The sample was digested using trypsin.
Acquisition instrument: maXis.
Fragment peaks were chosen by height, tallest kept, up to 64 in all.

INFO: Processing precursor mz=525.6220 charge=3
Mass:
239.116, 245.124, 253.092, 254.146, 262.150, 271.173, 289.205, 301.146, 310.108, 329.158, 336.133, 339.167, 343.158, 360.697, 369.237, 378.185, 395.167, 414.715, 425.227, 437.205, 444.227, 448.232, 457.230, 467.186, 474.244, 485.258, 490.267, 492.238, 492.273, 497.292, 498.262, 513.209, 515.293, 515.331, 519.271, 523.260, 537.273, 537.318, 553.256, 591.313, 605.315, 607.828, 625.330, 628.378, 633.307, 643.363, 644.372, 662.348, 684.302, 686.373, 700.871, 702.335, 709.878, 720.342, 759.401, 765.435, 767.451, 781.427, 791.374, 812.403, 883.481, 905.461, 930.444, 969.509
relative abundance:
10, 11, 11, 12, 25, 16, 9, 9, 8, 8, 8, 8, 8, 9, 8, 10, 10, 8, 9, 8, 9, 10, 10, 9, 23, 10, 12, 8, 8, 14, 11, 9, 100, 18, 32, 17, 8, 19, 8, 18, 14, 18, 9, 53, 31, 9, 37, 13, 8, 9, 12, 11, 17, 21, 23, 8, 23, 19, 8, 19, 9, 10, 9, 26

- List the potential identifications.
  * RGFSANSARLPGVSR (very high)

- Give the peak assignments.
  m/z 245.12: y2-NH3
m/z 262.15: y2
m/z 448.23: b4
m/z 474.24: b9²⁺
m/z 497.29: y5-H2O
m/z 498.26: y5-NH3
m/z 515.29: y5
m/z 519.27: b5
m/z 605.32: a6
m/z 607.83: b12²⁺
m/z 628.38: y6
m/z 633.31: b6
m/z 700.87: b14²⁺
m/z 702.34: b7-H2O
m/z 709.88: y14²⁺
m/z 720.34: b7
m/z 767.45: y7-NH3
m/z 791.37: b8
m/z 930.44: b9-NH3

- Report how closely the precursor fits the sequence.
  The m/z calculates to 525.6219, so the error is +0.3 ppm.

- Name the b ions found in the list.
  b4, b5, b6, b7, b8, b9, b12 and b14.

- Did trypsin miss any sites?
  2: after R1 and R9.

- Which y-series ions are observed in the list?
  y2, y5, y6 and y14.